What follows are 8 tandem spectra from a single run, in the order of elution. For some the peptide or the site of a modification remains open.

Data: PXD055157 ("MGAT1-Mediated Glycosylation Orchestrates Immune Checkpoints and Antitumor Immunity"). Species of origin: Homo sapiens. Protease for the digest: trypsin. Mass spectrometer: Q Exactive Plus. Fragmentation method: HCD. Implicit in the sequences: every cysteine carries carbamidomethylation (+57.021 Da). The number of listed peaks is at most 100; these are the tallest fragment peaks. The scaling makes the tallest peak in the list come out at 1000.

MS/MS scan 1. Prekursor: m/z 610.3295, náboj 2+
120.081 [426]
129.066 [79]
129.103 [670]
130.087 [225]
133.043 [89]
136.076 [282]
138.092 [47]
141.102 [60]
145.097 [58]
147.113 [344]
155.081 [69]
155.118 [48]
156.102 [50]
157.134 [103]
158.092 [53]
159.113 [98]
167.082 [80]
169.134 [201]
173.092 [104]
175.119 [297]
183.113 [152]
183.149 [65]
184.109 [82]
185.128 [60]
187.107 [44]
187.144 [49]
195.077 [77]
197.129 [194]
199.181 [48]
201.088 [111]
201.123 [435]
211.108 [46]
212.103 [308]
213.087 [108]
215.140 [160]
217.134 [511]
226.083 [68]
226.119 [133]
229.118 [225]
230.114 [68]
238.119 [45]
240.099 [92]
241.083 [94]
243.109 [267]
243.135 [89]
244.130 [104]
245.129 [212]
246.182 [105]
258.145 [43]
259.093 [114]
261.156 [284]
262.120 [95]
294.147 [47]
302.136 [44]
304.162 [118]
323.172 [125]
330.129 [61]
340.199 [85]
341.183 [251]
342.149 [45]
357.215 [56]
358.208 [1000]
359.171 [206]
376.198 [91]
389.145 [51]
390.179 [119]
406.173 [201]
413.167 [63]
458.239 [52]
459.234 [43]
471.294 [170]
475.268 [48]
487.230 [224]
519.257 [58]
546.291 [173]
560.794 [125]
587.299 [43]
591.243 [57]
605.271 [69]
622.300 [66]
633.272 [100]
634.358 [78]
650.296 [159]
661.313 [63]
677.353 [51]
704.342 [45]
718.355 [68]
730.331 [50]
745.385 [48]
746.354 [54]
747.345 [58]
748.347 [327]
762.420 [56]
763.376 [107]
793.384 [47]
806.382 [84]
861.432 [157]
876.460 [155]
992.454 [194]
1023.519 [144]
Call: VPFNQYLPNK
Certainty: very high
PTMs: none
Calculated mass: 1218.6397 Da
Precursor mass error: +3.9 ppm
Taxon: Homo sapiens
Measured neutral mass: 1218.644 Da
Cleavage: one end was not made by the enzyme
Fragment ions:
| m/z | ion |
|---|---|
| 358.21 | y3 |
| 129.10 | y1-H2O |
| 120.08 | imm F |
| 147.11 | y1 |
| 261.16 | y2 |
| 136.08 | imm Y |
| 341.18 | y3-NH3 |
| 130.09 | y1-NH3 |
| 487.23 | internal-PFNQ |
| 359.17 | internal-PFN |
| 169.13 | a2 |
| 406.17 | internal-NQY |
| 197.13 | b2 |
| 471.29 | y4 |
| 650.30 | internal-PFNQY |
| 876.46 | y7 |
| 1023.52 | y8 |
| 560.79 | y9++ |
| 390.18 | internal-FNQ |
| 763.38 | internal-PFNQYL |
| 244.13 | y2-NH3 |
| 340.20 | y3-H2O |
| 634.36 | y5 |
| 519.26 | internal-NQYL |
| 762.42 | y6 |
| 458.24 | b4 |
| 745.39 | y6-NH3 |

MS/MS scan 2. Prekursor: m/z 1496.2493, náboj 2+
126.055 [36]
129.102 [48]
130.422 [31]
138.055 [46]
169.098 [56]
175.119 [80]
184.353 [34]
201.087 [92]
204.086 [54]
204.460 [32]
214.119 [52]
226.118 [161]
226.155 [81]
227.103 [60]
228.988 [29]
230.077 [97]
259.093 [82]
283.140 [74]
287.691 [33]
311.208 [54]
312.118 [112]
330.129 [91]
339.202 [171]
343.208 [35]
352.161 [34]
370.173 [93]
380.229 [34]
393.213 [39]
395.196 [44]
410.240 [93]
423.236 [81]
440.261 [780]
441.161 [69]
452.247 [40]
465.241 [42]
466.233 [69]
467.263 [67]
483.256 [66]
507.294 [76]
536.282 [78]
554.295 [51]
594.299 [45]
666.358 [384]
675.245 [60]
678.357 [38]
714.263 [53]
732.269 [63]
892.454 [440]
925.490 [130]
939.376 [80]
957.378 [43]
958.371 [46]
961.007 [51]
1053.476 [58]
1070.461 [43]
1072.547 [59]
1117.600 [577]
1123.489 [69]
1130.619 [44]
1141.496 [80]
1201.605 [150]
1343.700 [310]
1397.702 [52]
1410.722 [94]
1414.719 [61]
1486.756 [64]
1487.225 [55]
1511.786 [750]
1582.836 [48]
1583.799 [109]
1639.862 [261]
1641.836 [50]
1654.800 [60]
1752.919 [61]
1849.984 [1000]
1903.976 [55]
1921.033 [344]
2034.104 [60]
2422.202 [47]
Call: EEAEESGPQLAPLGAPAPEPKPEPEPPAR as its M+1 isotope
Certainty: very high
PTMs: none
Calculated mass: 2989.4669 Da
Taxon: Homo sapiens
Measured neutral mass: 2990.484 Da (M+1 peak)
Fragment ions:
| m/z | ion |
|---|---|
| 1849.98 | y18 |
| 440.26 | y4 |
| 1511.79 | y14 |
| 1117.60 | y10 |
| 892.45 | y8 |
| 666.36 | y6 |
| 1921.03 | y19 |
| 1343.70 | y12 |
| 1639.86 | y16 |
| 339.20 | internal-PQL |
| 226.12 | internal-PQ |
| 925.49 | y18++ |
| 312.12 | b3-H2O |
| 410.24 | internal-PQLA |
| 370.17 | internal-SGPQ |
| 201.09 | internal-EA |
| 330.13 | b3 |
| 259.09 | b2 |
| 423.24 | y4-NH3 |
| 226.16 | internal-PK |
| 175.12 | y1 |
| 939.38 | b9-H2O |
| 1141.50 | b11 |
| 507.29 | internal-PQLAP |
| 283.14 | internal-GPQ |
| 1123.49 | b11-H2O |
| 441.16 | b4-H2O |
| 732.27 | b7 |
| 1752.92 | y17 |
| 1414.72 | y13 |
| 675.25 | b6 |
| 2034.10 | y20 |
| 227.10 | internal-PE |
| 169.10 | internal-AP |
| 1487.23 | precursor-NH3++ |
| 1903.98 | y19-NH3 |
| 714.26 | b7-H2O |
| 1397.70 | y13-NH3 |
| 961.01 | y19++ |
| 1582.84 | y15 |
| 2422.20 | b24 |
| 1070.46 | b10 |
| 957.38 | b9 |
| 452.25 | internal-PEPK |
| 343.21 | y3 |

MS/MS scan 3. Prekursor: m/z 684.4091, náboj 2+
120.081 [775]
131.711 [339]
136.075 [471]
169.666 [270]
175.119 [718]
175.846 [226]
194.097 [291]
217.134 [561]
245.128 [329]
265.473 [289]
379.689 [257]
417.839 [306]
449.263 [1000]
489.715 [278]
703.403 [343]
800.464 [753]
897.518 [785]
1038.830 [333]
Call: ILPFPPSAGSILR
Certainty: high
PTMs: none
Calculated mass: 1366.7973 Da
Precursor mass error: +4.7 ppm
Taxon: Homo sapiens
Measured neutral mass: 1366.804 Da
Cleavage: one end was not made by the enzyme
Fragment ions:
| m/z | ion |
|---|---|
| 449.26 | y9++ |
| 897.52 | y9 |
| 120.08 | imm F |
| 800.46 | y8 |
| 175.12 | y1 |
| 217.13 | internal-PF-CO |
| 245.13 | internal-PF |

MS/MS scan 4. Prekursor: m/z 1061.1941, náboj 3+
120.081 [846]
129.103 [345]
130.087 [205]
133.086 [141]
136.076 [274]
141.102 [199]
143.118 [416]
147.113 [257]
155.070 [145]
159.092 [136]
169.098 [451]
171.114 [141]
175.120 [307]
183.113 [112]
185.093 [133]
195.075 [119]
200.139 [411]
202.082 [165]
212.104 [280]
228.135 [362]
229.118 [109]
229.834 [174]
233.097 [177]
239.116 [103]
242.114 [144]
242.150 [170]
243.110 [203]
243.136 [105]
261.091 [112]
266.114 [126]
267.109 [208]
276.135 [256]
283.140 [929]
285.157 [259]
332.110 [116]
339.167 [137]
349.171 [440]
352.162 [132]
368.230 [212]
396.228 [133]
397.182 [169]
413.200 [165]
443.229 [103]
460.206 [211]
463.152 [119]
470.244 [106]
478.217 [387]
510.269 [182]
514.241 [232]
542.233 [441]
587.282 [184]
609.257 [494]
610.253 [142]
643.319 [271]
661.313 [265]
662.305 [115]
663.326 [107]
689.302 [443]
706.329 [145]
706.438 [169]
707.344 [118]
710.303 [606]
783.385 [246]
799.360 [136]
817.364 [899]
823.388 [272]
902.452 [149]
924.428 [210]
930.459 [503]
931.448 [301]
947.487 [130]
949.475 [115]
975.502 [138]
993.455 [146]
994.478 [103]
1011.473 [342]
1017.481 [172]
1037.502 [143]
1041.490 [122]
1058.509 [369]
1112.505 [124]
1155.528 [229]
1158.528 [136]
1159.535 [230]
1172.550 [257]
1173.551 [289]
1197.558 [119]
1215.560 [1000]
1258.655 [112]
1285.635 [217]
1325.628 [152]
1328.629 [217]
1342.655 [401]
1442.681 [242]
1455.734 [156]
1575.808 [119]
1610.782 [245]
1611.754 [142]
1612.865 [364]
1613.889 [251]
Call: FQEHFQLQNLGINPANIGFSTLTMESDK as its M+2 isotope
Certainty: very high
PTMs: none
Calculated mass: 3178.5393 Da
Taxon: Homo sapiens
Measured neutral mass: 3180.560 Da (M+2 peak)
Fragment ions:
| m/z | ion |
|---|---|
| 1215.56 | y11 |
| 283.14 | internal-NPA |
| 817.36 | b6 |
| 120.08 | imm F |
| 710.30 | y6 |
| 930.46 | b7 |
| 609.26 | y5 |
| 169.10 | internal-PA |
| 689.30 | b5 |
| 542.23 | b4 |
| 349.17 | y3 |
| 143.12 | internal-LG-CO |
| 200.14 | internal-NL-CO |
| 1342.66 | b11 |
| 478.22 | y4 |
| 1058.51 | b8 |
| 228.14 | internal-NL |
| 129.10 | y1-H2O |
| 1011.47 | y9 |
| 1173.55 | b9 isotope |
| 212.10 | internal-NP |
| 823.39 | y7 |
| 643.32 | b10++ |
| 661.31 | a5 |
| 285.16 | internal-NLG |
| 147.11 | y1 |
| 1172.55 | b9 |
| 276.14 | b2 |
| 1610.78 | y15 |
| 1442.68 | y13 |
| 514.24 | a4 |
| 1159.54 | y10 isotope |
| 1155.53 | b9-NH3 |
| 1285.64 | b10 |
| 1328.63 | y12 |
| 460.21 | y4-H2O |
| 924.43 | y8 |
| 267.11 | internal-EH |
| 130.09 | y1-NH3 |
| 243.11 | internal-QN |
| 141.10 | internal-PA-CO |
| 233.10 | internal-TM |
| 242.15 | internal-QL |
| 397.18 | internal-NPAN |
| 1455.73 | b12 |
| 1325.63 | b11-NH3 |
| 902.45 | a7 |
| 993.46 | y9-H2O |
| 171.11 | internal-LG |
| 1158.53 | y10 |
| 799.36 | b6-H2O |
| 1041.49 | b8-NH3 |
| 1197.56 | y11-H2O |
| 463.15 | internal-MESD |
| 332.11 | internal-ESD |
| 261.09 | internal-ME |
| 663.33 | b11-NH3++ |
| 239.12 | internal-EH-CO |

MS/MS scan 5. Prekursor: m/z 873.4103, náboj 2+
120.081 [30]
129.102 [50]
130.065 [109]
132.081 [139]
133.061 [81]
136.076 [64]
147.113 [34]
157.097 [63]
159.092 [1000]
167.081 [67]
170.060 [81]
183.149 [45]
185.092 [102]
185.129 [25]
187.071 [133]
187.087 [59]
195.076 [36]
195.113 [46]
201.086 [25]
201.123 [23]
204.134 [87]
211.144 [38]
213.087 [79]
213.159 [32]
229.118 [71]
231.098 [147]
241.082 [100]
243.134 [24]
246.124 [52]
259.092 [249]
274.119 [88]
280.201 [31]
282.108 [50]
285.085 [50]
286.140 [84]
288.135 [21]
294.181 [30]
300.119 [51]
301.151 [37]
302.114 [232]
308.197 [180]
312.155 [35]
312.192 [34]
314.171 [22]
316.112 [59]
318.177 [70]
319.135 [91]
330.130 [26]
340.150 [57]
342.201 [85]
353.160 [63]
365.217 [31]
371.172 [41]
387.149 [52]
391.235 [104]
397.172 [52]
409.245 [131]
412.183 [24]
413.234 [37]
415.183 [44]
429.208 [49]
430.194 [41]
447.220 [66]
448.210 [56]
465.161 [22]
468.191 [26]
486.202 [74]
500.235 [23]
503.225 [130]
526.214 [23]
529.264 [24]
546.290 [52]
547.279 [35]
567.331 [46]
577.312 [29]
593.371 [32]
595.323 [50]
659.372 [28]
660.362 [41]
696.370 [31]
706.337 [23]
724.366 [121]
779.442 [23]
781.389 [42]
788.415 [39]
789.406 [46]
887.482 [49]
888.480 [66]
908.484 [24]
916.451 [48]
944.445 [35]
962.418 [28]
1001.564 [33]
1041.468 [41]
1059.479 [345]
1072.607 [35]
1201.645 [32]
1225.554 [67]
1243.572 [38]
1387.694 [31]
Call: LAPPLTWEGYDPSWN
Certainty: moderate
Measured neutral mass: 1744.806 Da
Fragment ions:
| m/z | ion |
|---|---|
| 159.09 | imm W |
| 302.11 | y2-NH3 |
| 308.20 | internal-PPL |
| 409.25 | internal-PPLT |
| 503.23 | y4 |
| 724.37 | internal-PPLTWE |
| 319.14 | y2 |
| 133.06 | y1 |
| 486.20 | y4-NH3 |
| 136.08 | imm Y |
| 353.16 | internal-PSW-H2O |
| 300.12 | internal-DPS |
| 282.11 | internal-DPS-H2O |
| 595.32 | internal-PPLTW |
| 371.17 | internal-PSW |
| 312.19 | internal-PLT |
| 593.37 | b6 |
| 294.18 | internal-PLT-H2O |
| 185.13 | b2 |
| 908.48 | b8 |
| 779.44 | b7 |
| 465.16 | internal-EGYD |

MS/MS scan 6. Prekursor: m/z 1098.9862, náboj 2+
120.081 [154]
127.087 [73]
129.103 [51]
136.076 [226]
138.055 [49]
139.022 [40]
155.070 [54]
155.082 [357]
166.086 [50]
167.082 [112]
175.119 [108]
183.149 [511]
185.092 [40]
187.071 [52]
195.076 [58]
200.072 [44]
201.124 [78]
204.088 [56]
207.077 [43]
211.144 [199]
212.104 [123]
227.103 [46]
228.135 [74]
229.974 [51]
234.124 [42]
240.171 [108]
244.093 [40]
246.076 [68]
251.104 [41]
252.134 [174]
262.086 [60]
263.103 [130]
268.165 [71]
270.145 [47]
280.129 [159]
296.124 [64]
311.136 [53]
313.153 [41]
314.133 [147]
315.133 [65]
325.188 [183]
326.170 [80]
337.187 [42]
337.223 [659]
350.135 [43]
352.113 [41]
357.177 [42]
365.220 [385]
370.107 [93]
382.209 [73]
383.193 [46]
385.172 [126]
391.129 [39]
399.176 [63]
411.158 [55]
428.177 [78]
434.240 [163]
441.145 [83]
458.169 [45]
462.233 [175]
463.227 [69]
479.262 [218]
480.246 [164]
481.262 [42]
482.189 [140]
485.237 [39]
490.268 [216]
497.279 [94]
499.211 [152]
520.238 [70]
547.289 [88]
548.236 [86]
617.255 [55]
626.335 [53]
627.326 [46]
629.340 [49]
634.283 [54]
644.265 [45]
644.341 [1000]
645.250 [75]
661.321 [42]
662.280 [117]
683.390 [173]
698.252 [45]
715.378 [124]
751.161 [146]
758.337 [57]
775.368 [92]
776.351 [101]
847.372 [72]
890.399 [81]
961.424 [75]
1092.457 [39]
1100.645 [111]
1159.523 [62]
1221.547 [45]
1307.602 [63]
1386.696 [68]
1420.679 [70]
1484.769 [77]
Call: NPTDAYLDAMM[+15.9949]NEAPGPINF
Certainty: moderate
Could also be: NPTDAYLDAM[+15.9949]MNEAPGPINF (very low)
The doubt is over which residue is modified.
Taxon: Homo sapiens
Measured neutral mass: 2195.958 Da
Fragment ions, taking the likeliest candidate:
| m/z | ion |
|---|---|
| 644.34 | y6 |
| 365.22 | internal-PGPI |
| 136.08 | imm Y |
| 479.26 | internal-PGPIN |
| 490.27 | y4 |
| 325.19 | internal-PIN |
| 252.13 | internal-PGP |
| 280.13 | y2 |
| 120.08 | imm F |
| 499.21 | b5 |
| 314.13 | internal-PTD |
| 482.19 | b5-NH3 |
| 263.10 | y2-NH3 |
| 385.17 | internal-PTDA |
| 715.38 | y7 |
| 212.10 | b2 |
| 662.28 | b6 |
| 775.37 | b7 |
| 547.29 | y5 |
| 548.24 | internal-PTDAY |
| 890.40 | b8 |
| 428.18 | b4 |
| 645.25 | b6-NH3 |
| 961.42 | b9 |
| 382.21 | internal-GPIN |
| 268.17 | internal-GPI |
| 315.13 | internal-NEA |
| 296.12 | b3-NH3 |
| 195.08 | b2-NH3 |
| 758.34 | b7-NH3 |
| 411.16 | b4-NH3 |
| 634.28 | a6 |
| 166.09 | y1 |
| 644.27 | b6-H2O |
| 350.14 | internal-DAY |
| 661.32 | internal-PTDAYL |
| 313.15 | b3 |
| 1092.46 | b10 |
| 391.13 | internal-M[+15.9949]NE |

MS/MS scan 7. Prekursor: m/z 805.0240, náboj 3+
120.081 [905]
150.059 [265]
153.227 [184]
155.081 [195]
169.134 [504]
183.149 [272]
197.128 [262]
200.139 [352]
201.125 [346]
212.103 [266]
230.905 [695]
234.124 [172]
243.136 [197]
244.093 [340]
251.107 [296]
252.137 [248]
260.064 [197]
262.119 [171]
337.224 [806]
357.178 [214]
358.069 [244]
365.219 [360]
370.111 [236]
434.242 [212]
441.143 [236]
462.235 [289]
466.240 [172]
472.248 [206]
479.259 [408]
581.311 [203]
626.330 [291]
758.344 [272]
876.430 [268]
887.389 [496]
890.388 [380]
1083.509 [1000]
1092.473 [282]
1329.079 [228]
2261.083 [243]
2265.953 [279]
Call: NPTDAYLDAMMNEAPGPINFTM
Certainty: high
PTMs: none
Calculated mass: 2412.0436 Da
Precursor mass error: +2.7 ppm
Taxon: Homo sapiens
Measured neutral mass: 2412.050 Da
Cleavage: one end was not made by the enzyme
Fragment ions:
| m/z | ion |
|---|---|
| 120.08 | imm F |
| 479.26 | internal-PGPIN |
| 890.39 | b8 |
| 365.22 | internal-PGPI |
| 251.11 | y2 |
| 626.33 | internal-PGPINF |
| 1092.47 | b10 |
| 758.34 | b7-NH3 |
| 876.43 | y8 |
| 212.10 | b2 |
| 150.06 | y1 |
| 252.14 | internal-PGP |

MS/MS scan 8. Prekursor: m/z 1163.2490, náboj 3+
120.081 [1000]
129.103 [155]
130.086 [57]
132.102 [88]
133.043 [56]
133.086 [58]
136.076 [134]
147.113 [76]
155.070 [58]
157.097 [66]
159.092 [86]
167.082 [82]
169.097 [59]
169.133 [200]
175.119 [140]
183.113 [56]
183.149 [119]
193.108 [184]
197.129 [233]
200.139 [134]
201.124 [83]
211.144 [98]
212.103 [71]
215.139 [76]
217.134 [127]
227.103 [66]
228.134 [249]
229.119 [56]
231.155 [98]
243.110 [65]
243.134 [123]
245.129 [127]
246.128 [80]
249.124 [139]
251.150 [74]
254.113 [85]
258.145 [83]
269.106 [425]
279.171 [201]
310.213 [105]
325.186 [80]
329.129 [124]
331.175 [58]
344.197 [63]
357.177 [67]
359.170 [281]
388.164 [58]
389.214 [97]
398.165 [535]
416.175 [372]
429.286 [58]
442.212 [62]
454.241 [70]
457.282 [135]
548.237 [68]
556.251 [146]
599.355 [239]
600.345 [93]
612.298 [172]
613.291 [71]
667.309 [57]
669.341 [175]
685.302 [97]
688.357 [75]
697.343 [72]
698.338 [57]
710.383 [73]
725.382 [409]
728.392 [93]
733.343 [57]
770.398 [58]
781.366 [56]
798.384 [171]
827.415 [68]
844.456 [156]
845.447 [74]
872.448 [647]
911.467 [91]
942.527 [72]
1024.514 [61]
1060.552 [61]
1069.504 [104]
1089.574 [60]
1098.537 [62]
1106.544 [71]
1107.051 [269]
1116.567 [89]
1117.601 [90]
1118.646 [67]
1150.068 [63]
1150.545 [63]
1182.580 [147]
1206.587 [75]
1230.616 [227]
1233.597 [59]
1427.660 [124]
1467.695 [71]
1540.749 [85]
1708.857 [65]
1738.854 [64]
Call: HMFPVLFPFNPSSLTMDSIHIPACLNLEFL
Certainty: high
PTMs: only the fixed ones
Calculated mass: 3486.7178 Da
Precursor mass error: +2.1 ppm
Taxon: Homo sapiens
Measured neutral mass: 3486.725 Da
Cleavage: one end was not made by the enzyme
Fragment ions:
| m/z | ion |
|---|---|
| 120.08 | imm F |
| 872.45 | b7 |
| 398.17 | b3-H2O |
| 269.11 | b2 |
| 725.38 | b6 |
| 416.18 | b3 |
| 359.17 | internal-PFN |
| 1230.62 | b10 |
| 279.17 | y2 |
| 669.34 | internal-PACLNL |
| 612.30 | b5 |
| 844.46 | a7 |
| 556.25 | internal-PACLN |
| 457.28 | internal-FPVL |
| 329.13 | internal-PAC |
| 310.21 | internal-PVL |
| 1116.57 | b9 |
| 132.10 | y1 |
| 1540.75 | b27++ |
| 1206.59 | b21++ |
| 357.18 | internal-NLE |
| 344.20 | internal-FPV |
| 1150.07 | b20++ |
| 442.21 | internal-IPAC |
| 388.16 | internal-CLN |
| 133.04 | imm C(cam) |